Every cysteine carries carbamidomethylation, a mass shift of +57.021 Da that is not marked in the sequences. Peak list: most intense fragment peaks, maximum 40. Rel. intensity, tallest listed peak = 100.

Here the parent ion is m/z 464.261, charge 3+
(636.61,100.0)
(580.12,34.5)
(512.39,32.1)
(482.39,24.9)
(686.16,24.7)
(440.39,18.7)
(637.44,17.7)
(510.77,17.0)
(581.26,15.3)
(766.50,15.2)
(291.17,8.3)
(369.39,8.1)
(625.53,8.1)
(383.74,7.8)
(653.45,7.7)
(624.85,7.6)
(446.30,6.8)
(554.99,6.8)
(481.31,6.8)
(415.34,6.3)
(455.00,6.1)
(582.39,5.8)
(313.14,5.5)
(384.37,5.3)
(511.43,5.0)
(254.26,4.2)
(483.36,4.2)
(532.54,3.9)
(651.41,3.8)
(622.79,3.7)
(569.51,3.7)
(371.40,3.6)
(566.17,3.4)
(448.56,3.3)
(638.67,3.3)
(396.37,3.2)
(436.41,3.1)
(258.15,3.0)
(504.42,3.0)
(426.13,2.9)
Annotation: y3 384.37, y4 512.39, y5 625.53, y9++ 510.77, b3 258.15, b4 371.40, b7 653.45, b8 766.50, b10++ 504.42, b9++ or a5 440.39
Interpretation: AADLPANLIQAQR[+10.0083]
Reliability: 99%
Runners-up: nothing close
PTMs: a heavy SILAC label on R13
Calculated mass: 1389.7604 Da
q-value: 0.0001
From protein: 6-phosphogluconate dehydrogenase, decarboxylating (gnd, Q931R3)
Protein positions: 432-444
Observed mass: 1389.761 Da

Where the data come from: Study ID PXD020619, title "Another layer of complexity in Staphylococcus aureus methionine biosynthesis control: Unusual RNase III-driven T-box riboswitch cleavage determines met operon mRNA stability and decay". Organism(s): Staphylococcus aureus subsp. aureus str. Newman. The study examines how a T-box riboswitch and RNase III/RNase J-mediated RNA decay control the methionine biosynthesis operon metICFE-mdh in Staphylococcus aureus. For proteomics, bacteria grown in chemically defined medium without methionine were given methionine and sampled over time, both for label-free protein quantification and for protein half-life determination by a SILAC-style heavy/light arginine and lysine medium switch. The protease here was trypsin. MS2 fragmentation method: CID. Fragments were measured at unit resolution, so match them within 0.5 m/z.